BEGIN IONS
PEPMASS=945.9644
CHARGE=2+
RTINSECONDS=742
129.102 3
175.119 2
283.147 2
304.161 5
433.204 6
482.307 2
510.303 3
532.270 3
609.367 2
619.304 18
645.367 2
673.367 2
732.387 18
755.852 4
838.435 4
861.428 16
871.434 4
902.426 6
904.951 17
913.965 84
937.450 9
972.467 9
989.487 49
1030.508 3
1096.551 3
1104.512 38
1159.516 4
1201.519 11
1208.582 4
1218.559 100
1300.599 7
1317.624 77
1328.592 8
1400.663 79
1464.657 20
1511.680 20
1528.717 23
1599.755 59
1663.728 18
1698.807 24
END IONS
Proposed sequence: KVAQM[+15.9949]VNDQELSVEER
Certainty: 99%
Modifications: oxidation on M5 | Share of listed intensity explained: 87% | Protein: 14-3-3 domain-containing protein (PPAR00522_LOCUS3004, A0A7S0YEX3) | Protein positions: 32-47 | Neutral mass: 1889.914 Da | Residues whose order the peaks leave open: K1-Q4
Annotated peaks: {"y10+": 1218.56, "precursor-CH4SO++": 913.97, "y12-CH4SO+": 1400.66, "y11+": 1317.62, "y14-CH4SO+": 1599.76, "y8+": 989.49, "y9+": 1104.51, "b15-H2O+": 1698.81, "y13-CH4SO+": 1528.72, "y12+": 1464.66, "y6+": 732.39, "y5+": 619.30, "y7+": 861.43, "y10-NH3+": 1201.52, "y8-NH3+": 972.47, "precursor-NH3++": 937.45, "y11-NH3+": 1300.60, "y3+": 433.20, "y2+": 304.16, "b8-CH4SO+": 838.44, "y4+": 532.27, "b5-CH4SO+": 510.30, "b6-CH4SO+": 609.37, "y1+": 175.12, "b6+": 673.37}

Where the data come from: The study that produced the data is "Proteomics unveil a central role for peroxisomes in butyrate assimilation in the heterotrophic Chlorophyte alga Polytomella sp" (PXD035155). The material is from Polytomella sp. SAG 198.80. Experimental condition: strain: SAG 198.80; material: cells; medium: HBP medium with butyrate (1 gC/L); time: exponential growth phase. Peptides were produced with trypsin as the protease. Which instrument? Q Exactive HF.